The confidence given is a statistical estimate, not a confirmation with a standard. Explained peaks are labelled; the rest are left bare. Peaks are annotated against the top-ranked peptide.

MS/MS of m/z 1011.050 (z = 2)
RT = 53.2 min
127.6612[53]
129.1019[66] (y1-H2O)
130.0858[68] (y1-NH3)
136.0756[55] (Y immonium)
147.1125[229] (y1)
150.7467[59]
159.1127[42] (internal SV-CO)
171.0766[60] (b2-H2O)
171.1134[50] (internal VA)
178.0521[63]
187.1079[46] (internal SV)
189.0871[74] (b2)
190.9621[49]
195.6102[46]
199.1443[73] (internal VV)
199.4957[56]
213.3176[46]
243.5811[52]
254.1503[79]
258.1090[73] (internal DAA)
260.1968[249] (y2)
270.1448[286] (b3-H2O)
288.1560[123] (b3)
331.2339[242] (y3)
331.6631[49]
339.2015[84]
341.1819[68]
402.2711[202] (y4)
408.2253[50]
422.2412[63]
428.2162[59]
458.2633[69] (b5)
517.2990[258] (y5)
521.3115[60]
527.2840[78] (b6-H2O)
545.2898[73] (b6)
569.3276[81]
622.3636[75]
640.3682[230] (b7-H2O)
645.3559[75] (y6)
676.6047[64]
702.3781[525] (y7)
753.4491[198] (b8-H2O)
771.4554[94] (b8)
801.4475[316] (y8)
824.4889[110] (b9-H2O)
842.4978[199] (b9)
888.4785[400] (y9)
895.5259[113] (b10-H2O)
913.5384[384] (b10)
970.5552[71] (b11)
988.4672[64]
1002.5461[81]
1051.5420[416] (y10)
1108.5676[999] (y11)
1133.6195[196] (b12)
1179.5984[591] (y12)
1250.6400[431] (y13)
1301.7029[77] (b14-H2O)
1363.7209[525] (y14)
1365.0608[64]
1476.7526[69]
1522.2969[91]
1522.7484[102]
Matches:
1) TSVVASIIAAGYSVGQDAAIK (prob. 0.99)
Formula: C89H149N23O30 | Matched intensity: 84% | Cleavages seen: 18 of 20 | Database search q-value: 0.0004 | Protein match: RNA-binding region RNP-1 domain-containing protein (DDB_G0291155, Q54F26) | Taxon: Dictyostelium discoideum | Measured neutral mass: 2020.085 Da

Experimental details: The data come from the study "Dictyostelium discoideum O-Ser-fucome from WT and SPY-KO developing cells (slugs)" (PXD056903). The analysed material came from Dictyostelium discoideum. The sample was digested using trypsin. The measurements used Q Exactive Plus as the mass spectrometer and HCD for fragmentation.